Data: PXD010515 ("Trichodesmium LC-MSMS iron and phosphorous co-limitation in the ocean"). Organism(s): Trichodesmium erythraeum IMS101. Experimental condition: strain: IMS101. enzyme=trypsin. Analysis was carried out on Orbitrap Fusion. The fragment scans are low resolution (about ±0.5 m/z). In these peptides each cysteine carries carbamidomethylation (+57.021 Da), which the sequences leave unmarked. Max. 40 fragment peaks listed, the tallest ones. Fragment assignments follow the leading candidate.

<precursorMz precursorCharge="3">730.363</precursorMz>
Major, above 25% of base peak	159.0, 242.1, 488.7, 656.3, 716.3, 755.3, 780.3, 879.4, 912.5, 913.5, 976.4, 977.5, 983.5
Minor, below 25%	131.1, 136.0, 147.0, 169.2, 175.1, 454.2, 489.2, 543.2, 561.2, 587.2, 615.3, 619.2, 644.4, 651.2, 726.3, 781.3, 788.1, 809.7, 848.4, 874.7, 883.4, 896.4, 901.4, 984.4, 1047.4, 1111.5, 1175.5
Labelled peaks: 175.1: y1, 651.2: y5, 780.3: y6, 976.4: y8, 488.7: y8²⁺, 1047.4: y9, 1175.5: y10, 159.0: b2, 561.2: b6, 901.4: b9, 242.1: b3-H2O, 543.2: b6-H2O, 755.3: b8-H2O, 883.4: b9-H2O, 131.1: a2, 656.3: b13²⁺ or b7-H2O, 879.4: y7 or y15²⁺, 781.3: y6 isotope, 977.5: y8 isotope
Best candidate: SATGDELVQLQAPVEM(+15.99)SLER, firm, 99%
Mods: oxidation on M16
Chemical formula: C91H153N25O35S
Theoretical neutral mass: 2188.0682 Da
Explained intensity: 50%
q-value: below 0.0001
Protein match: Large ribosomal subunit assembly factor BipA (bipA, Q10WE5)
Taxon: Trichodesmium erythraeum
Measured neutral mass: 2188.067 Da
Stretches of unproven order: S1-A2, T3-E6, L7-Q9, P13-V14, M16-E19